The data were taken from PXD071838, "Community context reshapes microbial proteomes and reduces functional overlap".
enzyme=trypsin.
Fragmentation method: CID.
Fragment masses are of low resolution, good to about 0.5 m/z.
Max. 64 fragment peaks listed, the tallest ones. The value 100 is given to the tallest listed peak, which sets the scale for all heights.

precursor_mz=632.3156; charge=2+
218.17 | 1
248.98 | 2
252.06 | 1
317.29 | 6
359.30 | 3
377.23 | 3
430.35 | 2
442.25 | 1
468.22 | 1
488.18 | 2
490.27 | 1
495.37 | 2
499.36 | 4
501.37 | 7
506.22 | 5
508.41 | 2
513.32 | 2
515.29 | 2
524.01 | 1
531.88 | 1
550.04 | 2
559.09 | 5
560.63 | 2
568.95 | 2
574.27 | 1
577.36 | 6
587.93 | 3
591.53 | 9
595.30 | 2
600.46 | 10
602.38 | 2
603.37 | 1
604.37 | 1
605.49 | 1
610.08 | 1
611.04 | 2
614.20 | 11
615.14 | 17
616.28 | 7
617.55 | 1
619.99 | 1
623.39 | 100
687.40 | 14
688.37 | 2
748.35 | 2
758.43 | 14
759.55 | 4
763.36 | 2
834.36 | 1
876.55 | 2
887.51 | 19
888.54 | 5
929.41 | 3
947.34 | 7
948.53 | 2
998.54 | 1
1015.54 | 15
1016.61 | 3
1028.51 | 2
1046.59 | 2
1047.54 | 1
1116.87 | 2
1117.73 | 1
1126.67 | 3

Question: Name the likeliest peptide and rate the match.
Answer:
* M(ox)TQEAADAIVAK, probability 99%

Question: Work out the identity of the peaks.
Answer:
m/z 317.29: y3
m/z 430.35: y4
m/z 501.37: y5
m/z 687.40: y7
m/z 758.43: y8
m/z 887.51: y9
m/z 1015.54: y10
m/z 508.41: y10²⁺
m/z 248.98: b2
m/z 377.23: b3
m/z 506.22: b4
m/z 577.36: b5
m/z 947.34: b9
m/z 1046.59: b10
m/z 499.36: y10-H2O²⁺
m/z 359.30: b3-H2O
m/z 929.41: b9-H2O
m/z 623.39: precursor-H2O²⁺
m/z 688.37: y7 isotope
m/z 759.55: y8 isotope
m/z 888.54: y9 isotope
m/z 948.53: b9 isotope
m/z 1016.61: y10 isotope
m/z 1047.54: b10 isotope

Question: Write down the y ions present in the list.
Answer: y3, y4, y5, y7, y8, y9 and y10.

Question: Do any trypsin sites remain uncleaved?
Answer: Zero missed sites.

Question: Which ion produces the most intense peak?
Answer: m/z 623.39: precursor-H2O²⁺, the whole peptide after loss of water.

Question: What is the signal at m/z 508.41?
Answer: m/z: 508.41 | Ion: y10²⁺ | Description: the last 10 residues (QEAADAIVAK), charge 2+